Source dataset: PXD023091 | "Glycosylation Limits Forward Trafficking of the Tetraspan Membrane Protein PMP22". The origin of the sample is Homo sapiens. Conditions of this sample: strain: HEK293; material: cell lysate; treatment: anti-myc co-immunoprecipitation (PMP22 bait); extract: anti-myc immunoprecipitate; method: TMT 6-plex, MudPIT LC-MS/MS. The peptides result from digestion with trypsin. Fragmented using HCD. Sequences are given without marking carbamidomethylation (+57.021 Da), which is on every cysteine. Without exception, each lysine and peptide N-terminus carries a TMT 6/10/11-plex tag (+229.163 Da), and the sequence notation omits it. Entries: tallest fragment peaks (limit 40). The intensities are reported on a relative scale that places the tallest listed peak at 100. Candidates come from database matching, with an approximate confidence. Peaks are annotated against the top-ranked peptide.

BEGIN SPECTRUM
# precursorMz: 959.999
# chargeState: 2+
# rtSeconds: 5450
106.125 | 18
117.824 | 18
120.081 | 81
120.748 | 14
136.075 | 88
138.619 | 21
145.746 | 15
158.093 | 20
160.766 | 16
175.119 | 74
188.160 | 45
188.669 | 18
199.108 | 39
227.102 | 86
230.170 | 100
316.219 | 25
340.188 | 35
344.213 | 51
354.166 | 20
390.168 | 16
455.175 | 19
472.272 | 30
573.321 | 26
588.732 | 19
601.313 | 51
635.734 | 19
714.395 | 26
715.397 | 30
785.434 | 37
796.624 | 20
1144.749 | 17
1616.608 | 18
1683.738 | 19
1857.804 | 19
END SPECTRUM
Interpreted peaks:
175.12 y1
344.21 b1
472.27 b2
601.31 b3
714.40 b4
785.43 b5
158.09 y1-17
316.22 a1
573.32 a3
199.11 int PE-28
227.10 int PE
340.19 int PEL
390.17 int YPE
120.08 F immonium
136.08 Y immonium
230.17 intact tag
Candidates:
1) NQELAYFYPELFR (99%)
Modifications: only the fixed ones
Theoretical neutral mass: 1917.9828 Da
Matched intensity: 68%
Backbone bonds with an ion: 6 of 12
Protein's organism: Bos taurus
Specificity: one end was not made by the enzyme